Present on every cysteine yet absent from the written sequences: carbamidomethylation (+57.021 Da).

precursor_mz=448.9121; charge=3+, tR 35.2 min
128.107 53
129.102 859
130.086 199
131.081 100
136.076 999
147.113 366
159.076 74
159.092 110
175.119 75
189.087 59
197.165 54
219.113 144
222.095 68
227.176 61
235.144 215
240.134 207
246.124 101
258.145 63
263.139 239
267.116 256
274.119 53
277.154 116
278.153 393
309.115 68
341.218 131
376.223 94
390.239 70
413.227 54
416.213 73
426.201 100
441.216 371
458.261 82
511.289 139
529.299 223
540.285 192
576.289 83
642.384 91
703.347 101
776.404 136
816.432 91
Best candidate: ASEKILYVYMK (0.99)
Error: -1.1 ppm
Share of listed intensity explained: 79%
Bonds covered: 8 of 10
Order not fixed by the main ion series: A1-S2, E3-K4
Identified fragments:
y1-18: 129.102
y1-17: 130.086
a2: 131.081
imm Y: 136.076
y1: 147.113
b2: 159.076
int. IL: 227.176
int. YV-28: 235.144
int. EK-18: 240.134
int. EK: 258.145
int. YV: 263.139
int. LY: 277.154
y2: 278.153
int. LYV: 376.223
int. ILY: 390.239
b4: 416.213
int. YVY: 426.201
y3: 441.216
int. SEKI: 458.261
b5-18: 511.289
b5: 529.299
y4: 540.285
b6: 642.384
y5: 703.347
y6: 816.432

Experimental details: Sample details: run type: standard. Fragmentation mode: HCD. Source: synthetic peptides.